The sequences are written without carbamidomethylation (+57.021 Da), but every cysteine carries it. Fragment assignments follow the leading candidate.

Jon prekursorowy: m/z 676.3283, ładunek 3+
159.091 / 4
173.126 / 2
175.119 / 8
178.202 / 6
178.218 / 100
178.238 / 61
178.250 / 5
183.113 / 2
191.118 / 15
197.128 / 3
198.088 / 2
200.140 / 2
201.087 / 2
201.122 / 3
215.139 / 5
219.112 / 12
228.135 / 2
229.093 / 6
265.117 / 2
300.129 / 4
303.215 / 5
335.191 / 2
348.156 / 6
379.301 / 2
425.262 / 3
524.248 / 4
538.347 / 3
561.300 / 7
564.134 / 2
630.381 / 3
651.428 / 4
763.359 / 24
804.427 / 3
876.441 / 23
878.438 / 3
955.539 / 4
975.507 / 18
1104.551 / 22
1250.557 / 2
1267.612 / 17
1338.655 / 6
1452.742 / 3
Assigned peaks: 175.119 y1, 303.215 y2, 561.300 y4, 763.359 y6, 876.441 y7, 975.507 y8, 1104.551 y9, 1267.612 y10, 1338.655 y11, 219.112 b2, 348.156 b3, 191.118 a2, 300.129 NNA internal
Leading candidate: FAEINNAYEVLSDEEKR [confident]
Formula: C88H135N23O32
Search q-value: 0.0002
Source protein: DnaJ protein ERDJ3B (ERDJ3B, Q9LZK5)
Species: Arabidopsis thaliana
Order not fixed by the main ion series: F1-A2, I4-N6, S12-D13

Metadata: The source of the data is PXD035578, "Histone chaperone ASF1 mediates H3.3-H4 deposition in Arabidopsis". The sample was taken from Arabidopsis thaliana. Sample conditions: strain: Col-0; method: IP-MS, 140 min gradient, Orbitrap. Cleaved with trypsin. Frag. method: HCD.